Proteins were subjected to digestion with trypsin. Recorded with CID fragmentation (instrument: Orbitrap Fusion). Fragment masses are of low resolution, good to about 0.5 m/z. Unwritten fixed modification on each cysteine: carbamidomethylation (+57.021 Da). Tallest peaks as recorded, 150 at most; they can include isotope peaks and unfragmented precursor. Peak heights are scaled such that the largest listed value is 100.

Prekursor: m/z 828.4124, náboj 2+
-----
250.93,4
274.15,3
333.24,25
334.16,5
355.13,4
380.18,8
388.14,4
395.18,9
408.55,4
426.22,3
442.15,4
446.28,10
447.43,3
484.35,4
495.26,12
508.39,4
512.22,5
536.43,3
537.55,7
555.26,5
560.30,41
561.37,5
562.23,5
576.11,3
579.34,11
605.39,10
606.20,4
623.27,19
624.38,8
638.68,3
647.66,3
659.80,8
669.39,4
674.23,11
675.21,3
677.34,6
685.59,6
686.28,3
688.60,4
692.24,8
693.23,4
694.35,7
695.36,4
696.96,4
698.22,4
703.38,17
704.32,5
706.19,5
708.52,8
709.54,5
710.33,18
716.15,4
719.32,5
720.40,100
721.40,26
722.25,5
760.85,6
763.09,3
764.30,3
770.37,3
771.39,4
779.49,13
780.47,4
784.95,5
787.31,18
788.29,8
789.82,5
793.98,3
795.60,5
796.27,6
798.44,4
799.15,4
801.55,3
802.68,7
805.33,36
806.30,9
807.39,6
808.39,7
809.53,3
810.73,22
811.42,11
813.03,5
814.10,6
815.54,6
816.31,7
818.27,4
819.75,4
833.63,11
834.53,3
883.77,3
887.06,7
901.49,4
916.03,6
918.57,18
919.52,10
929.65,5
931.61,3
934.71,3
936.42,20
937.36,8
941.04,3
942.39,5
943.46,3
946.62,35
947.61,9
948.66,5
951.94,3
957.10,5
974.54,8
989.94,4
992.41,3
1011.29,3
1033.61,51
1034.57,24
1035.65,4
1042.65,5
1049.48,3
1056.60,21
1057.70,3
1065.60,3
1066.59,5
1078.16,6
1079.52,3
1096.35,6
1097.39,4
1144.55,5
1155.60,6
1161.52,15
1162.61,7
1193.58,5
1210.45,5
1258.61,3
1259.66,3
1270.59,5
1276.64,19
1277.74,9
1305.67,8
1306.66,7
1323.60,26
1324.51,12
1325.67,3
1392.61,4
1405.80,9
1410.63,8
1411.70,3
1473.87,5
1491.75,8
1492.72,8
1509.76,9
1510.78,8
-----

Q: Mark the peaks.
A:
mz,ion
333.24,y3 +SVK
446.28,y4 +L
560.30,y5 +N
720.40,y6 +C
833.63,y7 +L
946.62,y8 +L
1033.61,y9 +S
1161.52,y10 +Q
1276.64,y11 +D
1405.80,y12 +E
380.18,b3 +SYE
495.26,b4 +D
623.27,b5 +Q
710.33,b6 +S
936.42,b8 +LL
1210.45,b10 +CN
1323.60,b11 +L
1410.63,b12 +S
1509.76,b13 +V
815.54,y7-H2O
605.39,b5-H2O
692.24,b6-H2O
805.33,b7-H2O
1079.52,b9-NH3
1193.58,b10-NH3
1305.67,b11-H2O
1392.61,b12-H2O
1491.75,b13-H2O
703.38,y6-NH3 or y12²⁺
447.43,y4 13C
561.37,y5 13C
624.38,b5 13C
721.40,y6 13C
834.53,y7 13C
937.36,b8 13C
947.61,y8 13C
1034.57,y9 13C
1162.61,y10 13C
1277.74,y11 13C
1324.51,b11 13C
1411.70,b12 13C
1510.78,b13 13C

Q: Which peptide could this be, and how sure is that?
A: SYEDQSLLCNLSVK
Assignment confidence: 0.99

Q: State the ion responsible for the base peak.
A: m/z 720.40 corresponds to y6, i.e. the last 6 residues (CNLSVK), charge 1+.

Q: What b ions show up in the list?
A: b3, b4, b5, b6, b8, b10, b11, b12 and b13.

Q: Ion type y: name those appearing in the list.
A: y3, y4, y5, y6, y7, y8, y9, y10, y11 and y12.

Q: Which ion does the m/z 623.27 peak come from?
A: For m/z 623.27, the assignment is b5: the first 5 residues (SYEDQ), charge 1+.